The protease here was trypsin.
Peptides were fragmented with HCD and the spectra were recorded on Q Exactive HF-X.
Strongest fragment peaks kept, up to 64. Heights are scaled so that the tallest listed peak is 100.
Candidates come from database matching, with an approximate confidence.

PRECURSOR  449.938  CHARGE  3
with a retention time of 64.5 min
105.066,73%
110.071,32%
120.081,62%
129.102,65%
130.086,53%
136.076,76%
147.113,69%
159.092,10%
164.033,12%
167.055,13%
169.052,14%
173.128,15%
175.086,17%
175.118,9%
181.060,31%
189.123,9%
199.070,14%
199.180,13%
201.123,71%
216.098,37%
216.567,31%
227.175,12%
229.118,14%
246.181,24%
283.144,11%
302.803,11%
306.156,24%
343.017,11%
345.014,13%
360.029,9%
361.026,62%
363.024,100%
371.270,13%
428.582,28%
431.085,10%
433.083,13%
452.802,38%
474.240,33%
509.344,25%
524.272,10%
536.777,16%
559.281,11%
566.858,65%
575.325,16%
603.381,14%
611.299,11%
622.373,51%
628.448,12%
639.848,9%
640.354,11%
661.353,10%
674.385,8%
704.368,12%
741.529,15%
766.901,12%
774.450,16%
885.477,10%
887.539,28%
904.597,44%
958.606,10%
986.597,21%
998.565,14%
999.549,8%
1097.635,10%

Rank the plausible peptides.
SQDIYLRLLVK - almost certain

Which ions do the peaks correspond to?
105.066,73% n/a
110.071,32% n/a
120.081,62% n/a
129.102,65% y1-H2O
130.086,53% y1-NH3
136.076,76% imm(Y)
147.113,69% y1
159.092,10% n/a
164.033,12% n/a
167.055,13% n/a
169.052,14% n/a
173.128,15% n/a
175.086,17% n/a
175.118,9% n/a
181.060,31% n/a
189.123,9% n/a
199.070,14% b2-NH3
199.180,13% n/a
201.123,71% n/a
216.098,37% b2
216.567,31% n/a
227.175,12% n/a
229.118,14% n/a
246.181,24% y2
283.144,11% n/a
302.803,11% n/a
306.156,24% n/a
343.017,11% n/a
345.014,13% n/a
360.029,9% n/a
361.026,62% n/a
363.024,100% n/a
371.270,13% y6 2+
428.582,28% n/a
431.085,10% n/a
433.083,13% n/a
452.802,38% y7 2+
474.240,33% n/a
509.344,25% y8 2+
524.272,10% n/a
536.777,16% n/a
559.281,11% n/a
566.858,65% y9 2+
575.325,16% n/a
603.381,14% n/a
611.299,11% n/a
622.373,51% y10-NH3 2+
628.448,12% y5
639.848,9% n/a
640.354,11% n/a
661.353,10% n/a
674.385,8% n/a
704.368,12% n/a
741.529,15% y6
766.901,12% n/a
774.450,16% n/a
885.477,10% n/a
887.539,28% n/a
904.597,44% y7
958.606,10% n/a
986.597,21% n/a
998.565,14% n/a
999.549,8% n/a
1097.635,10% n/a